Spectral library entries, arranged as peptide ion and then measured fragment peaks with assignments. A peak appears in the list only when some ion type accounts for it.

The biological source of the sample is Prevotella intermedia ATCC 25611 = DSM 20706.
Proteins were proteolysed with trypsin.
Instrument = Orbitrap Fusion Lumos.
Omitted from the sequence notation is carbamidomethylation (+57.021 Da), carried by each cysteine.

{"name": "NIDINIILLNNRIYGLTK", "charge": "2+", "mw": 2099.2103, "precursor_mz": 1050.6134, "msms": [[129.102, 18, "y1-18"], [130.086, 6, "y1-17"], [147.112, 10, "y1"], [200.139, 55, "a2"], [201.123, 6, "ID-28 internal"], [211.108, 7, "b2-17"], [228.134, 62, "b2"], [229.118, 10, "ID internal"], [230.150, 5, "y2-18"], [248.160, 13, "y2"], [315.166, 6, "a3"], [325.151, 6, "b3-18"], [326.134, 11, "b3-17"], [341.218, 11, "INI internal"], [343.161, 100, "b3"], [418.266, 14, "y4"], [454.303, 5, "INII internal"], [456.245, 32, "b4"], [553.262, 9, "b5-17"], [570.288, 28, "b5"], [581.330, 10, "y5"], [666.346, 10, "b6-17"], [683.372, 23, "b6"], [796.457, 6, "b7"], [964.555, 8, "y8"], [1061.579, 6, "y9-17"], [1078.600, 27, "y9"], [1174.659, 7, "y10-17"], [1191.683, 41, "y10"], [1287.743, 8, "y11-17"], [1304.767, 70, "y11"], [1400.824, 11, "y12-17"], [1406.812, 5, "b12"], [1417.849, 78, "y12"], [1530.930, 25, "y13"], [1626.961, 5, "y14-18"], [1627.953, 7, "y14-17"], [1644.977, 39, "y14"], [1758.066, 7, "y15"], [1873.089, 11, "y16"]]}
How sure: near certain, 99%

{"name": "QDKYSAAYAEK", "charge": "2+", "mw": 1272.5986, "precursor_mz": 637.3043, "msms": [[101.071, 12, "a1"], [102.055, 12, "E immonium"], [129.102, 100, "y1-18"], [130.086, 25, "y1-17"], [136.075, 65, "Y immonium"], [147.112, 63, "y1"], [201.087, 7, "AE internal"], [226.082, 20, "b2-18"], [235.107, 8, "AY internal"], [244.092, 8, "b2"], [258.145, 30, "y2-18"], [276.155, 16, "y2"], [347.193, 24, "y3"], [354.176, 10, "b3-18"], [510.255, 8, "y4"], [515.766, 13, "y9^2+"], [518.225, 20, "b4-17"], [581.293, 12, "y5"], [628.302, 75, "prec-18^2+"], [628.800, 79, "prec-18^2+ 13C"], [652.330, 22, "y6"], [721.356, 8, "y7-18"], [739.362, 43, "y7"], [747.329, 8, "b7-17"], [902.425, 35, "y8"], [909.412, 8, "b8-18"], [910.402, 8, "b8-17"], [1030.521, 12, "y9"], [1109.490, 8, "b10-18"], [1145.556, 8, "y10"]]}
How sure: near certain, 99%